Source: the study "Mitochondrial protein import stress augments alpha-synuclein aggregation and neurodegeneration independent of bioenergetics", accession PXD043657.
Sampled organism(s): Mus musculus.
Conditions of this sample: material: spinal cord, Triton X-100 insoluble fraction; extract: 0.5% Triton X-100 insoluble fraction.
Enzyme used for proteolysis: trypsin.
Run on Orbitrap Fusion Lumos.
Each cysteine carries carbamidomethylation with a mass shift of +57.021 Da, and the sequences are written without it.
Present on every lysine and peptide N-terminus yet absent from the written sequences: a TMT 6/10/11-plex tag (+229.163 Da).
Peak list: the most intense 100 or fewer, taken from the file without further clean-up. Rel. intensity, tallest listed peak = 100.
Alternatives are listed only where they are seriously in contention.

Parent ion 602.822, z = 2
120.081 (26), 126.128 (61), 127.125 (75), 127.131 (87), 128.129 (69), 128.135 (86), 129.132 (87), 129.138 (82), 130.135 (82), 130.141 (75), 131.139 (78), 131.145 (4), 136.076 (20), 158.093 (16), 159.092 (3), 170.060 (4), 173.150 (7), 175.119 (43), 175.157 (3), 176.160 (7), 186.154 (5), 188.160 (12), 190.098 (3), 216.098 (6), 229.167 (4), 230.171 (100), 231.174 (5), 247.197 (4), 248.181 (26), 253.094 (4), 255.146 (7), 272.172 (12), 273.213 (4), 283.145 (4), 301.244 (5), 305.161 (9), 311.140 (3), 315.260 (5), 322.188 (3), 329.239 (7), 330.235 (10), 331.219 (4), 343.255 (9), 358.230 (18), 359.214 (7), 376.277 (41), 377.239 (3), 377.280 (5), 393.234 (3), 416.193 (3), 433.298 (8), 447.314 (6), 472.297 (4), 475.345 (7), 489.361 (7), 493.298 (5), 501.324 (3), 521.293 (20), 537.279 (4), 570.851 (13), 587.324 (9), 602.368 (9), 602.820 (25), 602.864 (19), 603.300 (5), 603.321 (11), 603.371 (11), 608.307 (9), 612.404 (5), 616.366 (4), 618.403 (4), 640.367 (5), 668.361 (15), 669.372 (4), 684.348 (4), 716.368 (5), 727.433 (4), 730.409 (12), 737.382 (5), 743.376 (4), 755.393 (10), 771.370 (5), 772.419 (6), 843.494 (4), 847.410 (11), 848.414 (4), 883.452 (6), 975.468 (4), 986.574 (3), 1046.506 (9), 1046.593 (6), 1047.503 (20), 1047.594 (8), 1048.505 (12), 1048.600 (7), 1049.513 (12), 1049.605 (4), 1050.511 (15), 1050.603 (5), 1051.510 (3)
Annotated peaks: y_1 = 175.119, y_2 = 322.188, y_4 = 537.279, y_5 = 684.348, y_6 = 847.410, b_1 = 358.230, b_2 = 521.293, b_3 = 668.361, b_4 = 755.393, b_5 = 883.452, y_1-NH3 = 158.093, y_2-NH3 = 305.161, b_4-H2O = 737.382, a_1 = 330.235, a_2 = 493.298, a_3 = 640.367, parent 2+ = 602.820, Imm-F = 120.081, Imm-Y = 136.076, intact tag = 230.171, reporter = 126.128, reporter = 127.125, reporter = 127.131, reporter = 128.129, reporter = 128.135, reporter = 129.132, reporter = 129.138, reporter = 130.135, reporter = 130.141, reporter = 131.139, reporter = 131.145, intact tag 13C = 231.174, parent 2+ 13C = 603.321, y_6 13C = 848.414
Sequence: QYFSQFR
Estimated probability: 0.99
Also possible: none close
PTMs: only the fixed ones | Chemical formula: C54[13C]4H82N13[15N]O14 | Calculated mass: 1203.6239 Da | Share of listed intensity explained: 70% | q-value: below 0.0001 | Source protein: Cytoglobin (Cygb, Q9CX80) | Residues: 58-64 | Precursor neutral mass: 1203.629 Da